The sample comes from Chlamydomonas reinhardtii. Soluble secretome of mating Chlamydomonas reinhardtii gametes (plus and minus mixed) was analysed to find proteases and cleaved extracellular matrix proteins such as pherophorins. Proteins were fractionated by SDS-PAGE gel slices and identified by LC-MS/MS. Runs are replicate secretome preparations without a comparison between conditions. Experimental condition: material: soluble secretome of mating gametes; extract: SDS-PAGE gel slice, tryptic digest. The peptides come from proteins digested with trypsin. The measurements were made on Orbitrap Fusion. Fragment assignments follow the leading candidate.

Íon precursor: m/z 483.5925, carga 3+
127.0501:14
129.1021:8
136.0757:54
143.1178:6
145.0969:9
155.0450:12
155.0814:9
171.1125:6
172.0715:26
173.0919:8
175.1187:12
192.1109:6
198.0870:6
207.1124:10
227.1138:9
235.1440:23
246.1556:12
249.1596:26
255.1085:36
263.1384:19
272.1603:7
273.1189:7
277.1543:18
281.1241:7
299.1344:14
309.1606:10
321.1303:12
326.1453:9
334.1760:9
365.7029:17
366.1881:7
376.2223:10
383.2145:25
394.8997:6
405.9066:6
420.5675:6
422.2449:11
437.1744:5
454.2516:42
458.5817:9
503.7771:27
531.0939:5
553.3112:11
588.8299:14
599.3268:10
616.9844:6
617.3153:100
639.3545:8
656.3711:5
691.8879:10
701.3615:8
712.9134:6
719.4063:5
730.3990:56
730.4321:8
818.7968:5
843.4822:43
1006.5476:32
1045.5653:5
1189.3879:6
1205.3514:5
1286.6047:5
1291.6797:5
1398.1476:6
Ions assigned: 175.1187 [y1 +R]; 246.1556 [y2 +A]; 383.2145 [y3 +H]; 192.1109 [y3++]; 454.2516 [y4 +A]; 617.3153 [y5 +Y]; 309.1606 [y5++]; 730.3990 [y6 +L]; 365.7029 [y6++]; 843.4822 [y7 +L]; 422.2449 [y7++]; 1006.5476 [y8 +Y]; 503.7771 [y8++]; 553.3112 [y9++ +V]; 588.8299 [y10++ +A]; 639.3545 [y11++ +T]; 172.0715 [b2 +GN]; 273.1189 [b3 +T]; 366.1881 [y3-NH3]; 155.0450 [b2-NH3]; 255.1085 [b3-H2O]; 326.1453 [b4-H2O]; 701.3615 [b7-H2O]; 143.1178 [internal AV-CO]; 145.0969 [internal TA-CO]; 155.0814 [internal TA-H2O]; 171.1125 [internal AV]; 173.0919 [internal TA]; 235.1440 [internal VY-CO]; 249.1596 [internal YL-CO]; 263.1384 [internal VY]; 272.1603 [internal TAV]; 277.1543 [internal YL]; 334.1760 [internal AVY]; 376.2223 [internal VYL]; 136.0757 [imm. Y]
Candidates:
* GNTAVYLLYAHAR: 0.99
Mods: none; Chemical formula: C66H101N19O18; Share of listed intensity explained: 78%; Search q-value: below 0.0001; Protein: arginine--tRNA ligase (CHLRE_03g143887v5, A0A2K3DV46); Residues: 474-486